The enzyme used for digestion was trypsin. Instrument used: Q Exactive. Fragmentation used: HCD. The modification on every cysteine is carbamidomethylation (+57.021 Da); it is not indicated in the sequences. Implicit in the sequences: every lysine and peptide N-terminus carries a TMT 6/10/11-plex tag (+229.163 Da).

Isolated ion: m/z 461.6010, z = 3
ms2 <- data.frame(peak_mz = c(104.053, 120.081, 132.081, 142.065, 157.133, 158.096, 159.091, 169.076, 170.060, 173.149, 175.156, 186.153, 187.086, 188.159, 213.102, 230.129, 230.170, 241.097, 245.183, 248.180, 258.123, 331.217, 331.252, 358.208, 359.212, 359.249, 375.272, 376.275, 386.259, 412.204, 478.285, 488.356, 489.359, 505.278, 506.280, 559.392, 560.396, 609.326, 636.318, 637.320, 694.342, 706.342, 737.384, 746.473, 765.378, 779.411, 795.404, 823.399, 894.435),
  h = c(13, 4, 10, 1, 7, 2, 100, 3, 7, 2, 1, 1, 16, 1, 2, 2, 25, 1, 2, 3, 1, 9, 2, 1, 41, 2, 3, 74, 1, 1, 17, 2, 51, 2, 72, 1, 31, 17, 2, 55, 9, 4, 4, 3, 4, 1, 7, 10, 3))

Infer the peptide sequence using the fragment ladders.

Neutral precursor mass: 1381.781 Da, from m/z 461.6010 at charge 3+.

y series, C-terminal end first, starting from the mass of water plus a proton (19.018):
y1 376.275: +357.257 = K(+229.16)
y2 489.359: +113.084 = L/I
y3 560.396: +71.037 = A
y4 746.473: +186.077 = W
Interval from the last y ion to the full peptide (MH+): 636.32 = a gap (residues unknown)

b series (read from the N-terminus; start 1.007, a proton):
b1 359.212: +358.205 = E with the terminal +229.16
b2 506.280: +147.068 = F
b3 637.320: +131.040 = M
b4 823.399: +186.079 = W
b5 894.435: +71.036 = A
Step from the last b ion to MH+ less water: 470.34 = a gap, perhaps K(+229.16) + L/I

For the matched peptide, EFMWALK, the calculated mass is 1381.783 Da. The mass differences alone cannot distinguish L from I.

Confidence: firm
Fragment matches: 104.053 is immonium M; 120.081 is immonium F; 159.091 is immonium W; 230.129 is internal WA-CO; 230.170 is whole tag; 245.183 is y2^2+; 258.123 is internal WA; 331.217 is a1; 359.212 is b1; 359.249 is y1-NH3; 376.275 is y1; 478.285 is a2; 489.359 is y2; 506.280 is b2; 560.396 is y3; 609.326 is a3; 637.320 is b3; 746.473 is y4; 795.404 is a4; 823.399 is b4; 894.435 is b5